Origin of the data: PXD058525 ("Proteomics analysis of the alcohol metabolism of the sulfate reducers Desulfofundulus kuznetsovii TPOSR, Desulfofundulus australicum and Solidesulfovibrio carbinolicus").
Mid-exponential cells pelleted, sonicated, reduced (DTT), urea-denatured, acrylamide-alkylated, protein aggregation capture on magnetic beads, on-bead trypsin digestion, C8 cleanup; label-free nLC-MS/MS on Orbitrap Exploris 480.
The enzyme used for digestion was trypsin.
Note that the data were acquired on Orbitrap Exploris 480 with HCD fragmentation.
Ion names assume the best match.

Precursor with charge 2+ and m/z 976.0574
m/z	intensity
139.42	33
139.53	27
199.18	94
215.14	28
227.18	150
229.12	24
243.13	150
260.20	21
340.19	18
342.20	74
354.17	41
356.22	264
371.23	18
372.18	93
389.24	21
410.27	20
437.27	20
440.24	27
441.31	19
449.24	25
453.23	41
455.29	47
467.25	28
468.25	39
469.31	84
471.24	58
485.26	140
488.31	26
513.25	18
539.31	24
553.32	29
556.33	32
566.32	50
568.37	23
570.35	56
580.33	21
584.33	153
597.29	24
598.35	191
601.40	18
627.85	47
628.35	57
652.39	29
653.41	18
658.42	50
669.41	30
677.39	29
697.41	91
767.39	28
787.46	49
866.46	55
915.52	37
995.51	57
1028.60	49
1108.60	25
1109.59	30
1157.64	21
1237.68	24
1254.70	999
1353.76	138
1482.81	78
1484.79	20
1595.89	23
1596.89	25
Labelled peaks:
  260.20 y2 +LK
  389.24 y3 +E
  488.31 y4 +V
  601.40 y5 +L
  658.42 y6 +G
  787.46 y7 +E
  915.52 y8 +Q
  1028.60 y9 +L
  1157.64 y10 +E
  1254.70 y11 +P
  627.85 y11++
  1353.76 y12 +V
  677.39 y12++
  1482.81 y13 +E
  1595.89 y14 +L
  227.18 b2 +LL
  356.22 b3 +E
  469.31 b4 +L
  598.35 b5 +E
  697.41 b6 +V
  371.23 y3-H2O
  1237.68 y11-NH3
  580.33 b5-H2O
  199.18 a2
  441.31 a4
  570.35 a5
  215.14 LE-CO internal
  229.12 EV internal
  243.13 LE internal
  340.19 PEL internal
  342.20 LEV internal
  354.17 ELE-H2O internal
  372.18 ELE internal
  455.29 LVEL internal
  468.25 PELQ internal
  471.24 ELEV internal
  485.26 LELE internal
  597.29 PELQE internal
  628.35 y11++ 13C
  1596.89 y14 13C
Interpretation: LLELEVPELQEGLVELK (confident)
PTMs: none
Theoretical neutral mass: 1950.0925 Da
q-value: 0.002
Precursor neutral mass: 1950.100 Da
Stretches of unproven order: L16-K17